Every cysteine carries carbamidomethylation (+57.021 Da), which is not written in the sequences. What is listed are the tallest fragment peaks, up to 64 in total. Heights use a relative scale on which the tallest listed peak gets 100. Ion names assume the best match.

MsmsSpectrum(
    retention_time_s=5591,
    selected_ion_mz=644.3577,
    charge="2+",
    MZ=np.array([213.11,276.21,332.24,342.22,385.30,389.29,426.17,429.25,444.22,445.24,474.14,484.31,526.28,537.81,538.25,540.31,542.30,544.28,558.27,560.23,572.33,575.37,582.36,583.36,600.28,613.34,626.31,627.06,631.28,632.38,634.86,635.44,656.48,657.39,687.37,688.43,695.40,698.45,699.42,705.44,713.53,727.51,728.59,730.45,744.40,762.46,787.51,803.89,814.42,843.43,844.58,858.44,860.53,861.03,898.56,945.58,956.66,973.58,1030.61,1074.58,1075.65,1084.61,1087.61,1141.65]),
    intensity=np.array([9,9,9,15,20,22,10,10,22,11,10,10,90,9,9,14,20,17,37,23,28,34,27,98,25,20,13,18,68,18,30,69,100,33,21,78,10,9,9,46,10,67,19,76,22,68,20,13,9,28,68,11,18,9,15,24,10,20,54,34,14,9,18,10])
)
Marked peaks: {"342.22": "y3-17", "426.17": "b5-18", "444.22": "b5", "572.33": "y11^2 or a7", "575.37": "y5", "582.36": "b7-18", "600.28": "b7", "635.44": "p-18^2", "688.43": "y6", "695.40": "b8-18", "713.53": "b8", "787.51": "y7", "814.42": "b9", "844.58": "y8", "973.58": "y9", "1030.61": "y10", "1141.65": "b12"}
Match: SGLGEGVITDVLK (0.99)
Mods: none
Molecular formula: C56H98N14O20
Calculated mass: 1286.7082 Da
Bond coverage: 8 of 12
From protein: Amine oxidase (AB1Y20_022951, A0AB34JET0)
Location: 600-612
Protein's organism: Prymnesium parvum

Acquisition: Origin (species): Prymnesium parvum. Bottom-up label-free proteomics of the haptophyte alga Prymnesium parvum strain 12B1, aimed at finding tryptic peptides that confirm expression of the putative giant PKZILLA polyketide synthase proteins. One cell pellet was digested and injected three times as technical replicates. Sample conditions: strain: 12B1; material: lyophilized cell pellet; extract: tryptic peptides (urea/SDS lysate). Enzyme used for proteolysis: trypsin. Precursors were fragmented using CID; instrument: Orbitrap Fusion. The fragment scans are low resolution (about ±0.5 m/z).